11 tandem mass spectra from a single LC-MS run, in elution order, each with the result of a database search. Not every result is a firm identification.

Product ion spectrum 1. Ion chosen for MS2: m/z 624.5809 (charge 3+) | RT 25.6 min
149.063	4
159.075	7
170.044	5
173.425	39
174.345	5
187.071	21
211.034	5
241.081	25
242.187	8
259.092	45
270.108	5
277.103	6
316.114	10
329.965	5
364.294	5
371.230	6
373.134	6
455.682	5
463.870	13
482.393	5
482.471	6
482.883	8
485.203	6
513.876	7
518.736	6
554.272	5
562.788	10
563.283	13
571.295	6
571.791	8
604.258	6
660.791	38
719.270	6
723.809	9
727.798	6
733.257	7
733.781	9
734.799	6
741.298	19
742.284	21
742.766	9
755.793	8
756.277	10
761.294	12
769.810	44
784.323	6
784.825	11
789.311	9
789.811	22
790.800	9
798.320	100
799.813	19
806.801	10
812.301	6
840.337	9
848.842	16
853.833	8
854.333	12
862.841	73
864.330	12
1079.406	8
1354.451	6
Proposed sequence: LKEGATHHGGC[+58.0055]GNC[+58.0055]GGEE (confidence 90%)
Taxon: Enterocloster citroniae
Precursor neutral mass: 1870.721 Da
Fragment assignments: 798.320: b16^2, 862.841: b17^2, 259.092: y2-18, 769.810: b15^2, 660.791: b13^2, 789.811: b16-17^2, 187.071: int. EG, 741.298: b14^2, 854.333: b17-17^2, 761.294: b15-17^2, 316.114: y3-18, 789.311: b16-18^2, 242.187: b2, 853.833: b17-18^2, 159.075: int. EG-28, 277.103: y2, 373.134: y4-18, 371.230: b3

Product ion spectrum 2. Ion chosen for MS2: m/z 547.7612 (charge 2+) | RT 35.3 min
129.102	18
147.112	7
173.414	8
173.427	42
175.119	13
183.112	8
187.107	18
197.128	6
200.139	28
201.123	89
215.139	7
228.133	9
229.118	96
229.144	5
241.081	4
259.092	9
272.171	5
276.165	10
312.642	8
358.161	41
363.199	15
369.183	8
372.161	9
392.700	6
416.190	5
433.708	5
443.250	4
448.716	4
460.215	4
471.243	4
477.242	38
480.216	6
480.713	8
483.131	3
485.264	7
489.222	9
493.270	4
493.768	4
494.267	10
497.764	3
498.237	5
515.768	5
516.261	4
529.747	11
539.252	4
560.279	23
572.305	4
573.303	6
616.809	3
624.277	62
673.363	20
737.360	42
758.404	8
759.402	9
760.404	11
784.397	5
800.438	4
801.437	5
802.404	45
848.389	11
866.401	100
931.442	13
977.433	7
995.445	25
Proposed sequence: VEEIM[Oxidation]NSTR (confidence 99%)
Taxon: [Clostridium] asparagiforme
Precursor neutral mass: 1093.508 Da
Fragment assignments: 866.401: y7, 229.118: b2, 201.123: a2, 624.277: y5, 802.404: y7-64, 737.360: y6, 358.161: b3, 477.242: y4, 995.445: y8, 560.279: y5-64, 673.363: y6-64, 363.199: y3, 175.119: y1, 931.442: y8-64, 848.389: y7-18, 276.165: y2, 259.092: int. EE, 489.222: y8-18^2, 312.642: y5^2, 369.183: y6^2, 977.433: y8-18, 433.708: y7^2, 443.250: a4, 471.243: b4, 241.081: int. EE-18, 539.252: p-17^2, 460.215: y4-17

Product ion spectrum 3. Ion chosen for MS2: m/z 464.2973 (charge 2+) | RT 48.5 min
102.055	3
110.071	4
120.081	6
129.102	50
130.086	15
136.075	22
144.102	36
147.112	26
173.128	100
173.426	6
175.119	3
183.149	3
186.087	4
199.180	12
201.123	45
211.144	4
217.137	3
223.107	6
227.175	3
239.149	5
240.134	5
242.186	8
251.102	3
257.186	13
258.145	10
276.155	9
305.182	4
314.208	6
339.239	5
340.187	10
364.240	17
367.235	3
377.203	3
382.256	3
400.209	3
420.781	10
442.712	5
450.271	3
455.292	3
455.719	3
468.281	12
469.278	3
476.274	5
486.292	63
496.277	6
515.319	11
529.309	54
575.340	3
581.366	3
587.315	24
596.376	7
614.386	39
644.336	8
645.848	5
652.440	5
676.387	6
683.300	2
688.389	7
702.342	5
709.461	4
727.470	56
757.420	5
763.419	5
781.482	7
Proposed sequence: SLLKPIEK (confidence 50%); else SLIKPIEK (confidence 50%)
The I/L forms fit the peaks equally well.
Precursor neutral mass: 926.580 Da
Fragment assignments, taking the likeliest candidate: 173.128: a2, 486.292: y4, 727.470: y6, 129.102: y1-18, 201.123: b2, 614.386: y5, 147.112: y1, 364.240: y6^2, 130.086: y1-17, 468.281: y4-18, 199.180: int. LL-28, 420.781: y7^2, 258.145: y2-18, 340.187: int. PIE, 276.155: y2, 242.186: int. LK, 781.482: b7, 596.376: y5-18, 314.208: b3, 339.239: int. LKP, 652.440: b6, 211.144: int. PI, 709.461: y6-18, 102.055: imm(E), 455.292: p-18^2, 227.175: int. LL, 183.149: int. PI-28

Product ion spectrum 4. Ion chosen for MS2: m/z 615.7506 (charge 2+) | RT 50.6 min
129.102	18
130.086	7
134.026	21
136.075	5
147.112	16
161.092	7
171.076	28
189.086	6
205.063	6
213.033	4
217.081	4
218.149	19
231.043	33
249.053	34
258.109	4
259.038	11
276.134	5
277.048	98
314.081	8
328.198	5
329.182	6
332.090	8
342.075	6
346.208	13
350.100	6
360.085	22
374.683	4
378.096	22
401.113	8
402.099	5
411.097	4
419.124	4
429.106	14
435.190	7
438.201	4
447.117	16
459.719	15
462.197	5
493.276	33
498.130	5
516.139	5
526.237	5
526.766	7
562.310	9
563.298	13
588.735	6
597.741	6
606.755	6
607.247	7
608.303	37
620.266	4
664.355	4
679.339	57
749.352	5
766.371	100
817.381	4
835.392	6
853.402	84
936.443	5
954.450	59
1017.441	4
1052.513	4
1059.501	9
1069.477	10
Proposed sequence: C[+58.0055]DTSSADFQAK (confidence 90%)
Taxon: Enterocloster citroniae
Precursor neutral mass: 1229.487 Da
Fragment assignments: 766.371: y7, 277.048: b2, 853.402: y8, 954.450: y9, 679.339: y6, 608.303: y5, 249.053: a2, 493.276: y4, 171.076: int. TS-18, 378.096: b3, 360.085: b3-18, 134.026: a1, 218.149: y2, 129.102: y1-18, 447.117: b4-18, 147.112: y1, 346.208: y3, 259.038: b2-18, 1069.477: y10, 161.092: int. TS-28, 130.086: y1-17, 189.086: int. TS, 835.392: y8-18, 329.182: y3-17, 350.100: a3, 276.134: int. FQ, 936.443: y9-18, 749.352: y7-17, 328.198: y3-18, 462.197: int. ADFQ, 526.237: y10-18^2, 217.081: int. DT, 374.683: y7-18^2

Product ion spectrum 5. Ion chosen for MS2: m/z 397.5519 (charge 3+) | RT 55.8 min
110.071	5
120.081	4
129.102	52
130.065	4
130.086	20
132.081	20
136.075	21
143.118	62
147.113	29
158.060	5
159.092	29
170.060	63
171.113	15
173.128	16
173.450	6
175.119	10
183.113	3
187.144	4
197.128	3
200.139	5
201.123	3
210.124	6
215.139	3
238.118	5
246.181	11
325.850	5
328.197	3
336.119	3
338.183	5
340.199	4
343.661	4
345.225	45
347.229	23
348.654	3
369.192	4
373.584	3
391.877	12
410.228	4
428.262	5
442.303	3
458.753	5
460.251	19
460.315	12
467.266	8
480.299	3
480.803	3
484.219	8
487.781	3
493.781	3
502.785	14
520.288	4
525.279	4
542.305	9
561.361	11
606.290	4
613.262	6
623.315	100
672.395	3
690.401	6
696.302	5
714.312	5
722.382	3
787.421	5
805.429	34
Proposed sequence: WAKDETLTVK (confidence 99%)
Taxon: Enterocloster hominis
Precursor neutral mass: 1189.634 Da
Fragment assignments: 129.102: y1-18, 805.429: y7, 147.113: y1, 159.092: imm(W), 347.229: y3, 130.086: y1-17, 502.785: y9^2, 391.877: p-17^3, 460.315: y4, 561.361: y5, 246.181: y2, 484.219: b4-17, 467.266: y8^2, 690.401: y6, 613.262: b5-17, 714.312: b6-17, 787.421: y7-18, 458.753: y8-17^2, 369.192: b3-17, 442.303: y4-18, 672.395: y6-18, 493.781: y9-18^2

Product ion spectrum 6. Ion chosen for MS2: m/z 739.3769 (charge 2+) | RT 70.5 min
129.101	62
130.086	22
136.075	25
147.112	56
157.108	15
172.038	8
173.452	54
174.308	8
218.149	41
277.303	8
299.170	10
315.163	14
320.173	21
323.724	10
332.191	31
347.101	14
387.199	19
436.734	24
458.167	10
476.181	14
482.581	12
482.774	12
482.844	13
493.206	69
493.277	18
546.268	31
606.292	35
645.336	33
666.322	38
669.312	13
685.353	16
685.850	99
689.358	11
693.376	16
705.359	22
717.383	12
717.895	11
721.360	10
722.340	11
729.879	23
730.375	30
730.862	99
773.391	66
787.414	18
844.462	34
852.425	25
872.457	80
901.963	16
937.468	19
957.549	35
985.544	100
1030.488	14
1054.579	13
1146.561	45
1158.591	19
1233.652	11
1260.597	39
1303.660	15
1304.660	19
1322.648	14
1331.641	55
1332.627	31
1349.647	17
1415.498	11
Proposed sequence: RYPEVQVIC[+58.0055]NAK (confidence 90%)
Taxon: Enterocloster citroniae
Precursor neutral mass: 1476.739 Da
Fragment assignments: 985.544: b8, 730.862: p-17^2, 872.457: b7, 493.206: y4, 773.391: b6, 129.101: y1-18, 147.112: y1, 1331.641: b11, 1146.561: b9, 218.149: y2, 1260.597: b10, 666.322: b11^2, 606.292: y5, 957.549: a8, 844.462: a7, 645.336: b5, 332.191: y3, 546.268: b4, 730.375: p-18^2, 136.075: imm(Y), 436.734: b7^2, 130.086: y1-17, 705.359: y6, 320.173: b2, 1158.591: y10, 387.199: b6^2, 493.277: b8^2, 315.163: y3-17, 476.181: y4-17, 347.101: int. C[+58.0055]NA

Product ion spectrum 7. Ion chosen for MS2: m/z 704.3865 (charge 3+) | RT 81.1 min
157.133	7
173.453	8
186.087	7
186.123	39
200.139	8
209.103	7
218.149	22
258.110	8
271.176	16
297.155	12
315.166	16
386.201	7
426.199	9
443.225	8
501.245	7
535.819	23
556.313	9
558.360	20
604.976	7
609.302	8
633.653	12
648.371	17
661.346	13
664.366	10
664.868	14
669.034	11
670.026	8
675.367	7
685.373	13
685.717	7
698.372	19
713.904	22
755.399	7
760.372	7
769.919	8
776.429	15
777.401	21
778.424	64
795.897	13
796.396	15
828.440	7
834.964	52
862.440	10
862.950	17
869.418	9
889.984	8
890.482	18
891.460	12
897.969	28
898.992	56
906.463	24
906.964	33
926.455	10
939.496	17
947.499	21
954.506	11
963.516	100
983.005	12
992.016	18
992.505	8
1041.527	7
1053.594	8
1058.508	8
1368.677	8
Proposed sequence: GKEQIEVQELRAGDIGAVAK (confidence 99%)
Taxon: Enterocloster citroniae
Precursor neutral mass: 2110.138 Da
Fragment assignments: 963.516: y18^2, 778.424: y15^2, 898.992: y17^2, 834.964: y16^2, 186.123: b2, 897.969: b17^2, 535.819: y11^2, 218.149: y2, 713.904: y14^2, 777.401: b14^2, 947.499: b18^2, 558.360: y6, 698.372: p-18^3, 890.482: y17-17^2, 315.166: b3, 664.868: y13^2 isotope, 685.373: y19^3, 297.155: b3-18, 954.506: y18-18^2, 862.440: b16^2, 664.366: y13^2, 426.199: b4-17, 556.313: b5, 889.984: y17-18^2, 200.139: y2-18, 1053.594: y11-17, 443.225: b4, 769.919: y15-17^2, 258.110: int. EQ, 1041.527: b9
Probable second peptide in the scan: GAGLSGEKDDKLYQSGMLLK (3+), giving 186.087: b3, 386.201: b5, 648.371: y6, 776.429: y7, 939.496: y8, 1058.508: b11

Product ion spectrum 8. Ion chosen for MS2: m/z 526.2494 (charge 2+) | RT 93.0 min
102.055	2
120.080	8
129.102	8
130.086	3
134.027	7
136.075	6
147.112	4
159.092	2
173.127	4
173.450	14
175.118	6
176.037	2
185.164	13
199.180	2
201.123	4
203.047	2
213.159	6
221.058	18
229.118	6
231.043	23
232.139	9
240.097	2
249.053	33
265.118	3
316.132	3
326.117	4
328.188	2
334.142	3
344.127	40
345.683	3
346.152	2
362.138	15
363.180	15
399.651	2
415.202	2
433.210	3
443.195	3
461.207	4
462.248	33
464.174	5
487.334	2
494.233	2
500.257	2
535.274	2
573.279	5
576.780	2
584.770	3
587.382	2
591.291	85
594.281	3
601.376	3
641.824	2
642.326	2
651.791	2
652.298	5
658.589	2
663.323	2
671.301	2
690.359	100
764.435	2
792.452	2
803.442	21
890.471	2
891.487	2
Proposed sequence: C[+58.0055]SIVEVMGR (confidence 90%)
Precursor neutral mass: 1050.484 Da
Fragment assignments: 690.359: y6, 591.291: y5, 344.127: b3-18, 462.248: y4, 249.053: b2, 231.043: b2-18, 803.442: y7, 221.058: a2, 362.138: b3, 363.180: y3, 185.164: int. IV-28, 232.139: y2, 134.027: a1, 175.118: y1, 229.118: int. VE, 213.159: int. IV, 573.279: y5-18, 201.123: int. SI, 173.127: int. SI-28, 461.207: b4, 334.142: a3, 443.195: b4-18, 345.683: y6^2, 433.210: a4, 890.471: y8, 102.055: imm(E), 346.152: y3-17, 328.188: int. VEV, 671.301: b6-18

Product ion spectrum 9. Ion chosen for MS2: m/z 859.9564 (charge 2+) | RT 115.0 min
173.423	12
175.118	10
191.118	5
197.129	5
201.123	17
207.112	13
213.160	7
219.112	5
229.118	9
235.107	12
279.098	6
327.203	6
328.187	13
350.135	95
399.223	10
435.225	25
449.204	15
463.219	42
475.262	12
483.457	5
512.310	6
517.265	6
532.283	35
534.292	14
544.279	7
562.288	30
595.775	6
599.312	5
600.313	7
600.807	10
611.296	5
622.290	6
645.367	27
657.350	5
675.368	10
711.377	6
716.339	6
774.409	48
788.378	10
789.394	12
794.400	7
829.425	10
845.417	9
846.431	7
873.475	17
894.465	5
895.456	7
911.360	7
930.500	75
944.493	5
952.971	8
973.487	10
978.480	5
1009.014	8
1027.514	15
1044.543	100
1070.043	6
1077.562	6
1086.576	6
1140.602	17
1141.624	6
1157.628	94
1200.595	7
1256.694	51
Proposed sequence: AYDIVLNGVELGGGSVR (confidence 99%)
Taxon: Enterocloster citroniae
Precursor neutral mass: 1717.898 Da
Fragment assignments: 1044.543: y11, 350.135: b3, 1157.628: y12, 930.500: y10, 1256.694: y13, 774.409: y8, 463.219: b4, 532.283: y6, 562.288: b5, 645.367: y7, 435.225: a4, 873.475: y9, 201.123: int. DI-28, 1140.602: y12-17, 1027.514: y11-17, 534.292: a5, 207.112: a2, 328.187: int. DIV, 235.107: b2, 475.262: y5, 399.223: int. GVEL, 675.368: b6, 175.118: y1, 229.118: int. DI, 846.431: b8, 544.279: b5-18, 213.160: int. IV, 327.203: int. VLN, 279.098: int. YD

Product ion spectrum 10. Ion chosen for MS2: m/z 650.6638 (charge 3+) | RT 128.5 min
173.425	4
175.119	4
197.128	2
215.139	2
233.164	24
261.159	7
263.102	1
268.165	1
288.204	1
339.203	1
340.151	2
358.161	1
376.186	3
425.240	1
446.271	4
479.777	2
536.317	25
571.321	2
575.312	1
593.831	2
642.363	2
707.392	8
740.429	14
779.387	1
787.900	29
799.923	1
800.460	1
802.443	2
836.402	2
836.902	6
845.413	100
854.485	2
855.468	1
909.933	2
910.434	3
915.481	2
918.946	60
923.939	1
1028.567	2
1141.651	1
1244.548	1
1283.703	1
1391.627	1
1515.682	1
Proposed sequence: IFDC[+58.0055]LNDIRNLETAVR (confidence 90%)
Taxon: Enterocloster citroniae
Precursor neutral mass: 1948.970 Da
Fragment assignments: 845.413: y14^2, 918.946: y15^2, 787.900: y13^2, 536.317: y9^2, 233.164: a2, 707.392: y12^2, 261.159: b2, 836.902: y14-17^2, 446.271: y4, 175.119: y1, 376.186: b3, 910.434: y15-17^2, 593.831: y10^2, 802.443: y7, 479.777: y8^2, 836.402: y14-18^2, 779.387: y13-17^2, 575.312: y5, 263.102: int. FD
Probable second peptide in the scan: ELDIPVAALLDTKGPEIR (3+), giving 288.204: y2, 358.161: b3, 571.321: y5, 800.460: y7, 1028.567: y9, 1141.651: y10

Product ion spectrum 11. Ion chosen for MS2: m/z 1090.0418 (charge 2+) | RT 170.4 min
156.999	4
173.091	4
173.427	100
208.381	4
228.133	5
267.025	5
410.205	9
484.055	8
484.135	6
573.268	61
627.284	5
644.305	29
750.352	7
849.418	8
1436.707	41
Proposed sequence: [Gln->pyro-Glu]-QALNYAVPYDVIVNDVMSGK (confidence 90%)
Taxon: [Clostridium] asparagiforme
Precursor neutral mass: 2178.069 Da
Fragment assignments: 573.268: b5, 1436.707: y13, 644.305: b6, 410.205: b4, 849.418: y8, 750.352: y7, 228.133: int. LN, 627.284: b6-17

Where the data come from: Experimental condition: material: cell lysate; treatment: vehicle (DMSO); time: 4 h. Proteins were proteolysed with trypsin. The instrument used was Orbitrap Fusion.